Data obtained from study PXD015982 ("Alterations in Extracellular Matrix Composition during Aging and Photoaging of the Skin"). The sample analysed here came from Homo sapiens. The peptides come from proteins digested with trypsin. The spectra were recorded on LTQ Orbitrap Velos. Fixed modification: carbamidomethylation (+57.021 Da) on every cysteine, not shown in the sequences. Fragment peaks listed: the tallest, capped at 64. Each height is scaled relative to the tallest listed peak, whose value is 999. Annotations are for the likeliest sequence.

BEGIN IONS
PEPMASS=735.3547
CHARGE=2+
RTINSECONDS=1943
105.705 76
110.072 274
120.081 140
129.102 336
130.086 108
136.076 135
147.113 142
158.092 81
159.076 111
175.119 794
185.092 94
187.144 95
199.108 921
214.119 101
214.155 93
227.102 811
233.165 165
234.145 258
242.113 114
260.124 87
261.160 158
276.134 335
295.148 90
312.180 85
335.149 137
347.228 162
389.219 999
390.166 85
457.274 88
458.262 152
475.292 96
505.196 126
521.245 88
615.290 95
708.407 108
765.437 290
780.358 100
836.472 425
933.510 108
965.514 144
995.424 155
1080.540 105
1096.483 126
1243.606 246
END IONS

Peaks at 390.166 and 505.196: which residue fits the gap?
The spacing comes out at 115.030. That corresponds to aspartate (D), residue mass 115.027.

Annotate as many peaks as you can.
175.119: y1, 312.180: y2, 765.437: y7, 836.472: y8, 965.514: y9, 1080.540: y10, 1243.606: y11, 227.102: b2, 390.166: b3, 505.196: b4, 158.092: y1-NH3, 295.148: y2-NH3, 199.108: a2, 185.092: internal PS, 242.113: internal GPS, 110.072: Imm-H, 136.076: Imm-Y

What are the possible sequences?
{"PEYDEAGPSIVHR": "99%"}

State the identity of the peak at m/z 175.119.
The peak at m/z 175.119 is y1: the last residue (R), charge 1+.

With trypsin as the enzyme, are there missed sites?
Missed cleavages: none.

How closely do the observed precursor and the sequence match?
A theoretical m/z of 735.3546 puts the error at +0.1 ppm.

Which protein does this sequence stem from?
Actin, gamma-enteric smooth muscle (ACTG2, P63267), residues 361 to 373.